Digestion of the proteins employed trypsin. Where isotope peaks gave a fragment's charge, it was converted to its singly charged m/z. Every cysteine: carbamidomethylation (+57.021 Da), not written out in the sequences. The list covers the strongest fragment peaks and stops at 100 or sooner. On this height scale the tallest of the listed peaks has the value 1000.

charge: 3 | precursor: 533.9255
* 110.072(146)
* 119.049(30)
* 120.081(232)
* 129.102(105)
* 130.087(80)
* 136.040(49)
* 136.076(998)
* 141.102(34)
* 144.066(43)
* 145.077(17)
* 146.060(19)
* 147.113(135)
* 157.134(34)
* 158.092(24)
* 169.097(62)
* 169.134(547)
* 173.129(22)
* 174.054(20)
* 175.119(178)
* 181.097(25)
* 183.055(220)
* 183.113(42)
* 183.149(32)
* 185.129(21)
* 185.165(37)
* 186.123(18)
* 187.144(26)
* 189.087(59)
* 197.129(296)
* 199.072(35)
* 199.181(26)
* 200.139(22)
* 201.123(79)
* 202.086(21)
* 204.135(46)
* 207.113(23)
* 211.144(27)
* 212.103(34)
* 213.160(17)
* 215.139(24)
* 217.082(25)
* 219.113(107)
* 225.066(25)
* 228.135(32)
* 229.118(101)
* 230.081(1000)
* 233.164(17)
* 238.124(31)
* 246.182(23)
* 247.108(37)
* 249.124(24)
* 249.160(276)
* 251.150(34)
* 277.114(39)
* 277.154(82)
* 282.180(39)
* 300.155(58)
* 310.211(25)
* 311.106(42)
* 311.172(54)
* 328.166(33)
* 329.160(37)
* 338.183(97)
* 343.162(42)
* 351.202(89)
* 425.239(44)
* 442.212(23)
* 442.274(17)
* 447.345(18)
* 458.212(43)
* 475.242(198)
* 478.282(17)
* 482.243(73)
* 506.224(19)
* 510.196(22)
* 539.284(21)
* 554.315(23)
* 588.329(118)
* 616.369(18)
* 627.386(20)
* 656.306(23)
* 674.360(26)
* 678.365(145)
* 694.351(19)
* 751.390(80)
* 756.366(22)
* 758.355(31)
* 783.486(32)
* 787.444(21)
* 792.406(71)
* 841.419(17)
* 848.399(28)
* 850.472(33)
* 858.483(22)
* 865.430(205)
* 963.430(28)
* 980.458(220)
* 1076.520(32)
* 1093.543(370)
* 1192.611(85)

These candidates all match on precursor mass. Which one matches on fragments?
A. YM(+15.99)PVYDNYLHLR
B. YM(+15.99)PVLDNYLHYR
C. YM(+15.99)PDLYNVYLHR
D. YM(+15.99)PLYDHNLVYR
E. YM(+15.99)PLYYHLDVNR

Choice B (YM(+15.99)PVLDNYLHYR). The b and y ion matches total 5 for A, 11 for B, 4 for C, 4 for D and 4 for E.

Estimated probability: 0.99
Ion assignments: y1 +R at 175.12, y2 +Y at 338.18, y3 +H at 475.24, y3²⁺ at 238.12, y4 +L at 588.33, y5 +Y at 751.39, y6 +N at 865.43, y7 +D at 980.46, y8 +L at 1093.54, y9 +V at 1192.61, b2 +YM(+15.99) at 311.11, y1-NH3 at 158.09, y3-NH3 at 458.21, y6-NH3 at 848.40, y7-NH3 at 963.43, y8-NH3 at 1076.52, b2-CH4SO at 247.11, internal PVL at 310.21, internal LDN at 343.16, internal PVLD at 425.24, internal LDNY at 506.22, internal PVLDN at 539.28, immonium H at 110.07, immonium Y at 136.08